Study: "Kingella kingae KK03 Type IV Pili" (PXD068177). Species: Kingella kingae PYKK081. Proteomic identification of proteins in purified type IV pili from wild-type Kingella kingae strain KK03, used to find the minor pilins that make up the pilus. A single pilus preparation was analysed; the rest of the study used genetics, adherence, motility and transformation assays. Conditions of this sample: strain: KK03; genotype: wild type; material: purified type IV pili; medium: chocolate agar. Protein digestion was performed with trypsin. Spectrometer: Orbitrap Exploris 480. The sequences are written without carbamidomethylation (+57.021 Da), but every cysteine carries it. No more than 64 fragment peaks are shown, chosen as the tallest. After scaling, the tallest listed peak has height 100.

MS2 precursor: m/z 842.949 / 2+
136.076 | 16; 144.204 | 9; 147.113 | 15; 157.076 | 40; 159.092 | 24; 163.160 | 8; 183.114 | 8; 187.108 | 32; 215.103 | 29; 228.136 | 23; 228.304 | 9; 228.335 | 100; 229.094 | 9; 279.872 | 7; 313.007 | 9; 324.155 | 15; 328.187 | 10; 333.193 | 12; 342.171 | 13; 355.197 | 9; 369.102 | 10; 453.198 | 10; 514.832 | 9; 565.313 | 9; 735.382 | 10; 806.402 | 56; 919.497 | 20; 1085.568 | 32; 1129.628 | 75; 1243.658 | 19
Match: DVLNNPLIAETTAWK (confidence 99%)
Chemical formula: C76H121N19O24
Share of listed intensity explained: 52%
Bonds covered: 8 of 14
Source protein: Uncharacterized ABC transporter solute-binding protein yclQ (yclQ, A0AAX2J425)
Residues: 289-303
Neutral mass: 1683.883 Da
Residues whose order the peaks leave open: D1-V2, P6-L7, A9-A13
Peak labels:
147.113: y1
159.092: imm. W
187.108: a2
215.103: b2
228.136: internal LN
229.094: internal NN
328.187: b3
333.193: y2
565.313: y10++
806.402: y7
919.497: y8
1129.628: y10
1243.658: y11